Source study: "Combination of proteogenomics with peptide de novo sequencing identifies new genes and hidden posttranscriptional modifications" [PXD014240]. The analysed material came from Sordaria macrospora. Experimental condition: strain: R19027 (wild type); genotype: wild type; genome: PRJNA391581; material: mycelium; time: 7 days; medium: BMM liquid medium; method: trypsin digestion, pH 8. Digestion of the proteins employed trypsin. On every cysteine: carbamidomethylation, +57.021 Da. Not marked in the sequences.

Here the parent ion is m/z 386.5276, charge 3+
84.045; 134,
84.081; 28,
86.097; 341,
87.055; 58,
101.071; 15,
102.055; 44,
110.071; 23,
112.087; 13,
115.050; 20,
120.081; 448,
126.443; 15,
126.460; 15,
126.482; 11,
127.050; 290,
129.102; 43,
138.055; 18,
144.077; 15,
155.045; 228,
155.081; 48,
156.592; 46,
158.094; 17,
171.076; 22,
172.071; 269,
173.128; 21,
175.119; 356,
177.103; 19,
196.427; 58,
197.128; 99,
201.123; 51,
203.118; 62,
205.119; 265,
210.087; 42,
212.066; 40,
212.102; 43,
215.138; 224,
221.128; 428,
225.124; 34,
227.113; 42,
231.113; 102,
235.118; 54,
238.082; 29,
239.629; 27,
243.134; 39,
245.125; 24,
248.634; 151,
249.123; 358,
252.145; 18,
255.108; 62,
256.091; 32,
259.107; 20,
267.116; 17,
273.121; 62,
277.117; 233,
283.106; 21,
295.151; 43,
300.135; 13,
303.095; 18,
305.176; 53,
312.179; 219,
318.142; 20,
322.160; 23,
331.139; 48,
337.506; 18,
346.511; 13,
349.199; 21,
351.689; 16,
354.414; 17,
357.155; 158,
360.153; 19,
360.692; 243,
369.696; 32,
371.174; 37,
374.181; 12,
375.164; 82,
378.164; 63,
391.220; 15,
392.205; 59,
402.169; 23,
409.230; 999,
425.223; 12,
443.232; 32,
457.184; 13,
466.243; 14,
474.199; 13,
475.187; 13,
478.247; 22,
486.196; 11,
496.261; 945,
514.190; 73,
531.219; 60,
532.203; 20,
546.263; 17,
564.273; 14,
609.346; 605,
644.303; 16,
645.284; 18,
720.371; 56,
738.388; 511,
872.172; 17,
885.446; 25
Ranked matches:
1) GNTFEISPHR 99%
Modifications: none; Calculated monoisotopic mass: 1156.5625 Da; Precursor mass error: -1.3 ppm; Intensity explained: 82%; Backbone bonds with an ion: 8 of 9; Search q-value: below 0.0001; From protein: ANP1 protein (SMACR_03808, A0A8S9A0N7); Organism: Sordaria macrospora
Annotation: 409.230 = y3, 496.261 = y4, 609.346 = y5, 738.388 = y6, 120.081 = imm(F), 221.128 = int TF-CO, 249.123 = int TF, 175.119 = y1, 86.097 = imm(L/I), 172.071 = b2, 205.119 = y3²⁺, 360.692 = y6-H2O²⁺, 277.117 = int FE, 155.045 = b2-NH3, 215.138 = int EI-CO, 312.179 = y2, 248.634 = y4²⁺, 84.045 = imm(E-H2O), 231.113 = int TF-H2O, 378.164 = int TFE, 255.108 = b3-H2O, 273.121 = b3, 531.219 = b5-H2O, 392.205 = y3-NH3, 87.055 = imm(N), 720.371 = y6-H2O, 235.118 = int PH, 305.176 = y5²⁺, 201.123 = int IS, 156.592 = y2²⁺, 102.055 = imm(E), 295.151 = y2-NH3, 243.134 = int EI, 225.124 = int EI-H2O, 369.696 = y6²⁺, 443.232 = y7²⁺, 256.091 = b3-NH3, 239.629 = y4-H2O²⁺, 245.125 = a3, 110.071 = imm(H), 478.247 = y4-H2O, 173.128 = int IS-CO, 259.107 = int FE-H2O, 532.203 = b5-NH3, 360.153 = int TFE-H2O, 645.284 = b6-NH3, 158.094 = y1-NH3, 644.303 = b6-H2O, 144.077 = a2, 391.220 = y3-H2O, 112.087 = imm(R-NH3)